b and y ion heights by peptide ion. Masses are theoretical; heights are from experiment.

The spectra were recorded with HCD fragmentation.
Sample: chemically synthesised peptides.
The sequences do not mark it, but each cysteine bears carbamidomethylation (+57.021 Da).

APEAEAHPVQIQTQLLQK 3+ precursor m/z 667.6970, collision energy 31
147.113	61	y1
169.097	96	b2
275.171	52	y2
298.140	52	b3
388.255	28	y3
498.219	12	b5
501.340	30	y4
515.751	45	b10^2
648.388	36	y11^2
706.315	42	b7
716.917	25	y12^2
730.446	68	y6
750.876	14	b14^2
752.436	23	y13^2
816.957	17	y14^2
852.476	99	y15^2
858.504	72	y7
902.437	13	b9
916.997	100	y16^2
965.523	29	y17^2
971.588	42	y8
1030.495	20	b10
1099.647	57	y9
1143.579	12	b11
1295.768	77	y11

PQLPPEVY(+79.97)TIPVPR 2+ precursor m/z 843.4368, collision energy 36
175.119	4	y1
226.119	100	b2
272.172	22	y2
339.203	22	b3
371.240	1	y3
436.255	3	b4
468.293	33	y4
581.377	6	y5
625.813	27	y10^2
674.339	82	y11^2
682.425	4	y6
925.454	10	y7
1024.523	14	y8
1153.565	5	y9
1250.618	32	y10
1347.671	41	y11
1460.755	3	y12

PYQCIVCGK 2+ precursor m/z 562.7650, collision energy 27
147.113	6	y1
204.134	18	y2
261.123	56	b2
364.165	50	y3
389.182	34	b3
432.707	9	y7^2
463.233	31	y4
514.239	17	y8^2
549.213	14	b4
576.317	19	y5
662.297	13	b5
736.348	66	y6
761.365	12	b6
864.407	100	y7
921.396	4	b7
978.417	2	b8
1027.470	55	y8

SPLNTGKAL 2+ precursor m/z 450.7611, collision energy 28
132.102	20	y1
185.092	55	b2
203.139	22	y2
298.176	21	b3
331.234	8	y3
358.719	3	y7^2
385.214	14	b8^2
388.255	20	y4
407.245	100	y8^2
412.219	14	b4
489.303	32	y5
513.267	7	b5
570.288	6	b6
603.346	77	y6
698.383	13	b7
716.430	51	y7
769.420	12	b8
813.483	4	y8

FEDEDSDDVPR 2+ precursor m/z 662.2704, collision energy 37
175.119	28	y1
272.172	82	y2
277.118	42	b2
371.240	94	y3
392.145	26	b3
486.267	52	y4
521.188	2	b4
601.294	20	y5
688.326	79	y6
803.353	57	y7
932.396	40	y8
1047.422	100	y9
1176.465	17	y10

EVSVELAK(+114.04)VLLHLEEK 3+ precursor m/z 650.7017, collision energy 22
147.113	2	y1
229.118	21	b2
276.155	5	y2
316.150	3	b3
328.174	2	y5^2
384.716	1	y6^2
405.198	1	y3
415.219	1	b4
490.792	1	y8^2
518.282	19	y4
544.261	1	b5
611.861	5	y9^2
647.380	16	y10^2
648.382	4	b11^2
655.341	5	y5
703.922	22	y11^2
768.425	63	y6
817.977	17	y13^2
837.975	2	b14^2
861.493	100	y14^2
881.509	2	y7
902.496	1	b15^2
911.028	2	y15^2

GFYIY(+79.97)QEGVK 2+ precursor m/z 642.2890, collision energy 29
147.113	9	y1
205.097	13	b2
246.181	2	y2
303.203	7	y3
368.160	28	b3
432.245	5	y4
458.712	14	y7^2
481.245	2	b4
540.244	83	y8^2
560.304	9	y5
613.778	2	y9^2
803.333	100	y6
916.418	68	y7
1079.481	45	y8

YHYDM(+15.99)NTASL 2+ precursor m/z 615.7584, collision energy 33
110.071	7	imm(H)
132.102	45	y1
219.134	100	y2
290.171	3	y3
301.130	68	b2
363.631	4	b5^2
420.653	6	b6^2
464.193	25	b3
471.177	31	b7^2
506.695	2	b8^2
550.211	1	b9^2
579.220	25	b4
726.255	27	b5
840.298	25	b6
930.387	6	y8
941.346	16	b7
1012.383	15	b8
1099.415	3	b9

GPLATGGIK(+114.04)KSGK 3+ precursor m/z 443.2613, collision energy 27
147.113	2	y1
155.081	36	b2
204.134	2	y2
268.166	12	b3
291.166	4	y3
331.203	2	y5^2
339.203	4	b4
387.745	2	y6^2
416.256	7	y7^2
419.261	5	y4
444.767	22	y8^2
495.291	58	y9^2
530.809	100	y10^2
587.351	89	y11^2
635.878	2	y12^2
661.399	9	y5
774.483	2	y6
831.505	3	y7
888.526	8	y8
989.574	4	y9

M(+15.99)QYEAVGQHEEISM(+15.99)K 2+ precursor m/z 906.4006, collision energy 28
147.113	7	y1
276.101	92	b2
294.148	22	y2
381.180	61	y3
439.165	60	b3
494.264	18	y4
568.207	41	b4
622.801	6	y11^2
623.307	15	y5
639.244	44	b5
659.772	5	b11^2
687.322	3	y12^2
716.314	3	b12^2
738.313	25	b6
752.349	17	y6
759.830	7	b13^2
768.854	34	y13^2
795.334	4	b7
832.883	5	y14^2
889.408	39	y7
923.393	6	b8
1017.467	9	y8
1060.452	6	b9
1074.488	100	y9
1173.557	38	y10
1189.494	7	b10
1244.594	42	y11
1318.537	16	b11
1373.637	29	y12
1431.621	18	b12
1518.653	8	b13
1536.700	25	y13

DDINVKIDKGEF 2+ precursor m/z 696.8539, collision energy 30
166.086	30	y1
231.061	39	b2
295.129	6	y2
344.145	48	b3
352.150	6	y3
418.729	3	y7^2
458.188	79	b4
468.263	6	y8^2
480.245	27	y4
525.285	36	y9^2
549.793	9	b10^2
557.257	36	b5
581.827	88	y10^2
595.272	36	y5
614.314	58	b11^2
639.340	24	y11^2
708.356	52	y6
798.436	21	b7
836.451	100	y7
913.463	21	b8
935.520	33	y8
1041.557	12	b9
1049.563	45	y9
1098.579	6	b10
1227.622	6	b11